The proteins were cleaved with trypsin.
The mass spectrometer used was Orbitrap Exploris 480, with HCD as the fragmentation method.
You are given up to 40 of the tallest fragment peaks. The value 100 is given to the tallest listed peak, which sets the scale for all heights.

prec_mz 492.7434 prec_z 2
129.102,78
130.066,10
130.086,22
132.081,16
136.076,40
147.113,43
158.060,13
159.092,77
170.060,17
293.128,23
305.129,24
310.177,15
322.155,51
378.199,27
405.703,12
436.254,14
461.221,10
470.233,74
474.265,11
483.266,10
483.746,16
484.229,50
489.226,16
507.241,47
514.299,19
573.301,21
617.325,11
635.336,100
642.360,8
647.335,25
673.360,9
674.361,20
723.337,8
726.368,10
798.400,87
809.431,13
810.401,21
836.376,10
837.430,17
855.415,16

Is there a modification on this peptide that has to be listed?
No modifications to list.

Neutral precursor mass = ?
983.472 Da, where the mass equals 2 times (m/z − 1.00728).

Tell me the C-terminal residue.
Residue: lysine (K).

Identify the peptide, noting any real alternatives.
WYKESGSK
ID confidence: 99%

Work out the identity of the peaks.
635.336 y6 | 798.400 y7 | 129.102 y1-H2O | 159.092 imm(W) | 322.155 a2 | 484.229 parent-NH3^2 | 507.241 y5 | 147.113 y1 | 136.076 imm(Y) | 378.199 y4 | 130.086 y1-NH3 | 489.226 y5-H2O | 617.325 y6-H2O | 461.221 b3-NH3

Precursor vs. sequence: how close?
The error is +1.0 ppm, given a calculated m/z of 492.7429.

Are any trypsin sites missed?
Cleavage did not occur after K3; the total is 1.

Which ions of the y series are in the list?
y1, y4, y5, y6 and y7.

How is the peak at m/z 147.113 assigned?
The signal at m/z 147.113 is annotated y1: the last residue (K), charge 1+.